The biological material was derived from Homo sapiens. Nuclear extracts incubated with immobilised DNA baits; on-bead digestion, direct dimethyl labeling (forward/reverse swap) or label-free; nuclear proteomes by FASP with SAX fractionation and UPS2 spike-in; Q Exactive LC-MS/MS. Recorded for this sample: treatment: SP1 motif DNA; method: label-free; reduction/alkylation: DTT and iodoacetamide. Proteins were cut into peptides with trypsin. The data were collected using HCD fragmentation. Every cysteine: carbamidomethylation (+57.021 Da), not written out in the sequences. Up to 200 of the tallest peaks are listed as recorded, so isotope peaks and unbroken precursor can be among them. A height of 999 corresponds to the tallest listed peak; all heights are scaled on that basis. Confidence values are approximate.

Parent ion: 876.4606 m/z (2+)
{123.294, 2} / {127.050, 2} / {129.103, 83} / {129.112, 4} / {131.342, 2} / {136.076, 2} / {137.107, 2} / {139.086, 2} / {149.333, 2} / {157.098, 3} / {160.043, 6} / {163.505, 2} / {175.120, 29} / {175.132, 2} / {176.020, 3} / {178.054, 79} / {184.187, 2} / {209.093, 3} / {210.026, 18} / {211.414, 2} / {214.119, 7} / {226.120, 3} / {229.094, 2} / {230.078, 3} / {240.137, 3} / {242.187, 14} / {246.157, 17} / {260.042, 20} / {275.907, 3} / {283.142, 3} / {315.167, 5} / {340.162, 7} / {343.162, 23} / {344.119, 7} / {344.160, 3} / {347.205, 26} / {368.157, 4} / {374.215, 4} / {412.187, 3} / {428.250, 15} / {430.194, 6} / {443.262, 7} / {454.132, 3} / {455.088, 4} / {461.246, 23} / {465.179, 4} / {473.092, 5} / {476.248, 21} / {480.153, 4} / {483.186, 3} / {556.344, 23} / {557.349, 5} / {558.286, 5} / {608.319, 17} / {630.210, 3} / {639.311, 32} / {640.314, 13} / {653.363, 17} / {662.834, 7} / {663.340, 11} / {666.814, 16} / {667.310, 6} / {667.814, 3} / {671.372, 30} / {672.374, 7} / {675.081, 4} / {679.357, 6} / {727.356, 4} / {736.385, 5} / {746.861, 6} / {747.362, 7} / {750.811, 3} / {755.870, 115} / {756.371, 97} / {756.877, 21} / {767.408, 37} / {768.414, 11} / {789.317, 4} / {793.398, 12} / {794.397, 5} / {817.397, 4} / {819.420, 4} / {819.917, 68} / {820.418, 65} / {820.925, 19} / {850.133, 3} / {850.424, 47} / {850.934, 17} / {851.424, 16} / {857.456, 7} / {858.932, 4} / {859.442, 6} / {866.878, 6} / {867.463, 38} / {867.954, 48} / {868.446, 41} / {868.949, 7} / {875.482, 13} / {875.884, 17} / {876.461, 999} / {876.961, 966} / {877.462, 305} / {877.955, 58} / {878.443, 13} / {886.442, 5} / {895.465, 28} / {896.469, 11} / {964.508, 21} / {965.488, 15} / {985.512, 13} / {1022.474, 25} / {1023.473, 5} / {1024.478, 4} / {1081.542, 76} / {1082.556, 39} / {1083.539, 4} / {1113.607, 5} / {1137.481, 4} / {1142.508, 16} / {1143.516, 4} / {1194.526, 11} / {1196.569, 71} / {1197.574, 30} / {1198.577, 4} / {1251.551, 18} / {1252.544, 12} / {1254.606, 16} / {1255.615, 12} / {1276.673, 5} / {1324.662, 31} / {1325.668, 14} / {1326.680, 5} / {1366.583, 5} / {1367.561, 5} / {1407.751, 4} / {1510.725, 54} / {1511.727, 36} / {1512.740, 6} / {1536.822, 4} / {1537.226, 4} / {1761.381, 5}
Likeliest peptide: IKGEKDWQKYETAR 0.99
Monoisotopic mass: 1750.9002 Da
Precursor mass error: +3.7 ppm
Intensity explained: 79%
Bond coverage: 13 of 13
Protein: DNA topoisomerase 1 (TOP1, P11387)
Protein positions: 435-448
Stretches of unproven order: none
Peak annotations: 136.076 = immonium Y, 175.120 = y1, 242.187 = b2, 246.157 = y2, 315.167 = internal KGE, 347.205 = y3, 428.250 = b4, 430.194 = internal GEKD, 443.262 = internal KGEK, 476.248 = y4, 556.344 = b5, 557.349 = b5 iso1, 639.311 = y5, 640.314 = y5 iso1, 653.363 = b6-H2O, 662.834 = y10++, 671.372 = b6, 672.374 = b6 iso1, 727.356 = y11++, 746.861 = y12-H2O++, 747.362 = y12-NH3++, 755.870 = y12++, 756.371 = y12++ iso1, 756.877 = y12++ iso2, 767.408 = y6, 768.414 = y6 iso1, 819.917 = y13++, 820.418 = y13++ iso1, 820.925 = y13++ iso2, 857.456 = b7, 867.463 = precursor-H2O++, 867.954 = precursor-NH3++, 876.461 = precursor++, 876.961 = precursor++ iso1, 877.462 = precursor++ iso2, 878.443 = y7-NH3, 895.465 = y7, 896.469 = y7 iso1, 985.512 = b8, 1081.542 = y8, 1113.607 = b9, 1196.569 = y9, 1197.574 = y9 iso1, 1198.577 = y9 iso2, 1276.673 = b10, 1324.662 = y10, 1325.668 = y10 iso1, 1326.680 = y10 iso2, 1510.725 = y12, 1511.727 = y12 iso1, 1512.740 = y12 iso2